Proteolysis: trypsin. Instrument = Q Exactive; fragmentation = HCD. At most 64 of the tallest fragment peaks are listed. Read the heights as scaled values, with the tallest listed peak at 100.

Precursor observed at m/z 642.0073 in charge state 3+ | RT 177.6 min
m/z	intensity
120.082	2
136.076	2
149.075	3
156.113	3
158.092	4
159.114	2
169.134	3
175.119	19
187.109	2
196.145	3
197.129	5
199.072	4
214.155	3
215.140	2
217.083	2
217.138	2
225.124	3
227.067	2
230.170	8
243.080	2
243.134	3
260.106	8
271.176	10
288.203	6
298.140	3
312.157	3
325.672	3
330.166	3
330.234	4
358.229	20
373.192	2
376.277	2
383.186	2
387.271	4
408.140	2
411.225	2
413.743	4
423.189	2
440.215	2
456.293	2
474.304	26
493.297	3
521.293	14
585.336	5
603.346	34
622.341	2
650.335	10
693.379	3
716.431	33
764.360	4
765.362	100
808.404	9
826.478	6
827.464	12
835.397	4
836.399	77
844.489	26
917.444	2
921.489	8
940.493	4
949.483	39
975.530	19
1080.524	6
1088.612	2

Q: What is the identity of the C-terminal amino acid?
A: Arginine, symbol R.

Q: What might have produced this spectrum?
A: [+229.1629]-QYEDALMQLESVLR - confident, 99%

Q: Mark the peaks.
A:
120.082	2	unknown
136.076	2	imm. Y
149.075	3	unknown
156.113	3	unknown
158.092	4	y1-NH3
159.114	2	internal SV-CO
169.134	3	unknown
175.119	19	y1
187.109	2	internal SV
196.145	3	unknown
197.129	5	unknown
199.072	4	internal ES-H2O
214.155	3	unknown
215.140	2	internal LE-CO
217.083	2	internal ES
217.138	2	unknown
225.124	3	internal LE-H2O
227.067	2	unknown
230.170	8	cleaved tag
243.080	2	unknown
243.134	3	internal LE
260.106	8	internal MQ
271.176	10	y2-NH3
288.203	6	y2
298.140	3	unknown
312.157	3	internal LES-H2O
325.672	3	unknown
330.166	3	internal LES
330.234	4	a1
358.229	20	b1
373.192	2	internal LMQ
376.277	2	unknown
383.186	2	unknown
387.271	4	y3
408.140	2	internal YED
411.225	2	unknown
413.743	4	y7-H2O^2
423.189	2	unknown
440.215	2	unknown
456.293	2	y4-H2O
474.304	26	y4
493.297	3	a2
521.293	14	b2
585.336	5	y5-H2O
603.346	34	y5
622.341	2	a3
650.335	10	b3
693.379	3	unknown
716.431	33	y6
764.360	4	unknown
765.362	100	b4
808.404	9	a5
826.478	6	y7-H2O
827.464	12	y7-NH3
835.397	4	unknown
836.399	77	b5
844.489	26	y7
917.444	2	unknown
921.489	8	a6
940.493	4	unknown
949.483	39	b6
975.530	19	y8
1080.524	6	b7
1088.612	2	y9

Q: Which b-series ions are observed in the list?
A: b1, b2, b3, b4, b5, b6 and b7.